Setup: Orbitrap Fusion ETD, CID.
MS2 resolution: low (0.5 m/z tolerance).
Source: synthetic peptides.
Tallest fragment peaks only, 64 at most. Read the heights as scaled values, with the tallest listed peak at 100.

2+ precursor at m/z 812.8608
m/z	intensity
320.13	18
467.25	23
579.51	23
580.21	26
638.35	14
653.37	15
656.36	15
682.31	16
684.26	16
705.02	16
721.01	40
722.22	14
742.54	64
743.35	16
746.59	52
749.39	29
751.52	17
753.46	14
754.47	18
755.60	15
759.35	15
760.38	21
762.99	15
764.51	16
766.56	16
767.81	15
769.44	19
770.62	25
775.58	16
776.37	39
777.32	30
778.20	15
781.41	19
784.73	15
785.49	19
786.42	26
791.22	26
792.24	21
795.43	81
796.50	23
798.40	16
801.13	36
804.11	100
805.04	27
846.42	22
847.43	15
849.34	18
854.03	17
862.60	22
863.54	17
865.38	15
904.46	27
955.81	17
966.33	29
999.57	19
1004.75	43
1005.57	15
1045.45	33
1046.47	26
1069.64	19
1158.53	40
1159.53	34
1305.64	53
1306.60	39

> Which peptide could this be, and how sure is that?
SEEC(+57.02)SQKPVLFGED, probability 0.99

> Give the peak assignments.
320.13 = y3, 467.25 = y4, 580.21 = y5, 776.37 = y7, 904.46 = y8, 705.02 = y12(2+), 769.44 = y13(2+), 849.34 = b7, 1045.45 = b9, 1158.53 = b10, 1305.64 = b11, 746.59 = b13(2+), 804.11 = precursor-18(2+), 1046.47 = b9 isotope, 1159.53 = b10 isotope, 1306.60 = b11 isotope

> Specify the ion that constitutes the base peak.
Peak at m/z 804.11, assigned precursor-18(2+): the whole peptide after loss of water.

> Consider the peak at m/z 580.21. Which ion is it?
The ion at m/z 580.21 is y5, corresponding to the last 5 residues (LFGED), charge 1+.